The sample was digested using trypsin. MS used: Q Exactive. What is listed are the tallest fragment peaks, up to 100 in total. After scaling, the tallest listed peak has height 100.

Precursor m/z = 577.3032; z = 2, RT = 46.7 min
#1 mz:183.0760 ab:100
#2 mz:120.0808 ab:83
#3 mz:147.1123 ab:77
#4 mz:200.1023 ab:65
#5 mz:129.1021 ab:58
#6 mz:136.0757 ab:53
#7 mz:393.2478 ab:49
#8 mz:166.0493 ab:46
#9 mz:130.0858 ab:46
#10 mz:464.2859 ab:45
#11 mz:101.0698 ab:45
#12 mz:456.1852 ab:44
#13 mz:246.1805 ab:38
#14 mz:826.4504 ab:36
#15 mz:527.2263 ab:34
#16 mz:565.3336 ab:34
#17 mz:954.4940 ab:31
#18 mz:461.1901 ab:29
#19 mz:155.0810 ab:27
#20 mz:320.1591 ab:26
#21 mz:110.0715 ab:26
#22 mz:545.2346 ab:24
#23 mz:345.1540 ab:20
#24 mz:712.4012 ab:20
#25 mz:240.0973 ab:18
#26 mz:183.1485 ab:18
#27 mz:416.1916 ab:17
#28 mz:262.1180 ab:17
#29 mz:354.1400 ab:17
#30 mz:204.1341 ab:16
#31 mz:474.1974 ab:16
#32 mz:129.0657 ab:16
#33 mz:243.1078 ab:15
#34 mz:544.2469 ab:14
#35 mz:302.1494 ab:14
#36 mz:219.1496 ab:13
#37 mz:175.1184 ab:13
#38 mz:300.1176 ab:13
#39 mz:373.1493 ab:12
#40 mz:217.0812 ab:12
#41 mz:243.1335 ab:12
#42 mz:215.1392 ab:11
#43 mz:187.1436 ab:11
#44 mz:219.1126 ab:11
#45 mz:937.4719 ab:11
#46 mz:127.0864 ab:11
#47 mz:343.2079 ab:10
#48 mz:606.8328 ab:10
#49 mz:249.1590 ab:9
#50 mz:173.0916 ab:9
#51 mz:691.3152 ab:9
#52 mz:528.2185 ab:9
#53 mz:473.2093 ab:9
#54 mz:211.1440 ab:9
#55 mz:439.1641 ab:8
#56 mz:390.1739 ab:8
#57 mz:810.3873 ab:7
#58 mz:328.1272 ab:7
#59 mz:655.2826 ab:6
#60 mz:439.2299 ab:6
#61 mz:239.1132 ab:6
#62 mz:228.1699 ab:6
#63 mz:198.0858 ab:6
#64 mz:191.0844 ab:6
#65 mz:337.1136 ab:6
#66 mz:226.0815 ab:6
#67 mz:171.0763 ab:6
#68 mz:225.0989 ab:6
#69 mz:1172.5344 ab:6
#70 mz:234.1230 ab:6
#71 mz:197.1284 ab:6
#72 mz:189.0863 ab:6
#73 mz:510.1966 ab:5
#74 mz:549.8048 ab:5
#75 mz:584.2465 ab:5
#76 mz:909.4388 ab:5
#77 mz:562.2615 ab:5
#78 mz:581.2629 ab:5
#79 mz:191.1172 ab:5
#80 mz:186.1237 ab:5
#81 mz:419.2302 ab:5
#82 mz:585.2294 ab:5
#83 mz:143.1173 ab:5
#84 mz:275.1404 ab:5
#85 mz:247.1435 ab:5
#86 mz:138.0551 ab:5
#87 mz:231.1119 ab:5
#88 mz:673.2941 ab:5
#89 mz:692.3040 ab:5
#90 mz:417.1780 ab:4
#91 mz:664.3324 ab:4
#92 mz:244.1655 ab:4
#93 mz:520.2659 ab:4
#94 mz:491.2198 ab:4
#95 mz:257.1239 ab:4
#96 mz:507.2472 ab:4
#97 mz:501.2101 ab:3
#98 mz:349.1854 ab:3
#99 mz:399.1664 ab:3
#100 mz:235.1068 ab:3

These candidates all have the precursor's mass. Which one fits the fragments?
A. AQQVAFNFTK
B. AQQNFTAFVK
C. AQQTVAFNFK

It's B: AQQNFTAFVK. The b and y ion matches total 4 for A, 9 for B and 4 for C.

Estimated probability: 0.99
Peak labels: 101.07 [Q immonium]; 120.08 [F immonium]; 129.10 [y(1)-H2O]; 130.09 [y(1)-NH3]; 147.11 [y(1)]; 183.08 [b(2)-NH3]; 200.10 [b(2)]; 228.17 [y(2)-H2O]; 246.18 [y(2)]; 302.15 [internal-FTA-H2O]; 320.16 [internal-FTA]; 390.17 [internal-QNF]; 393.25 [y(3)]; 419.23 [internal-TAFV]; 464.29 [y(4)]; 491.22 [internal-QNFT]; 565.33 [y(5)]; 673.29 [b(6)-NH3]; 712.40 [y(6)]; 826.45 [y(7)]; 937.47 [y(8)-NH3]; 954.49 [y(8)]